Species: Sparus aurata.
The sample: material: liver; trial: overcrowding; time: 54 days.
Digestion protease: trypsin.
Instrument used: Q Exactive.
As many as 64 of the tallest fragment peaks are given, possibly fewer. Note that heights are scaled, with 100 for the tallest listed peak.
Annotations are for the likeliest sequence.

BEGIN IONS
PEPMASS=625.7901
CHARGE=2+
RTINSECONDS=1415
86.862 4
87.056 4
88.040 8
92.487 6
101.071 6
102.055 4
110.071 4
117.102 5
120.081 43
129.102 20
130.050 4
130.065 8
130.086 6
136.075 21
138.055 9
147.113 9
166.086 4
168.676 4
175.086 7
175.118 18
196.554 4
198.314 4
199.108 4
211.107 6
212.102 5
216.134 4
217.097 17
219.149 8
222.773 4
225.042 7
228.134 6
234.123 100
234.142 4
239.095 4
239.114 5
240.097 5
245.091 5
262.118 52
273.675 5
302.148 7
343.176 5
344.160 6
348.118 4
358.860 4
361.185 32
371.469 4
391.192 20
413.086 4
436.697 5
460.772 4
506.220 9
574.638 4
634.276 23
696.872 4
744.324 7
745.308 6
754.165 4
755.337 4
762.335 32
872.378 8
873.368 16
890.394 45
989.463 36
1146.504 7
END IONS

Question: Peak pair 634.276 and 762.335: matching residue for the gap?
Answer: Observed 128.059, residue mass 128.059, matched to glutamine (Q).

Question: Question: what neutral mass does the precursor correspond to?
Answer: Neutral mass: 1249.566 Da; formula: (m/z − 1.00728) × 2.

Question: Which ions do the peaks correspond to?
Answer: 87.056 a1, 88.040 imm(D), 101.071 imm(Q), 102.055 imm(E), 120.081 imm(F), 175.118 y1, 228.134 int VQ, 234.123 a2, 245.091 b2-NH3, 262.118 b2, 343.176 b3-H2O, 344.160 b3-NH3, 361.185 b3, 391.192 y3, 436.697 y7-H2O++, 506.220 y4, 634.276 y5, 744.324 y6-H2O, 745.308 y6-NH3, 762.335 y6, 872.378 y7-H2O, 873.368 y7-NH3, 890.394 y7, 989.463 y8

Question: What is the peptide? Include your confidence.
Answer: NFVQQQDSER
Match probability: 99%

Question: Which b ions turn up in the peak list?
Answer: b2 and b3.

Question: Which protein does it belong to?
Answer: Indoleamine 2,3-dioxygenase 1 (ido1, A0A671VJC2), residues 314 to 323.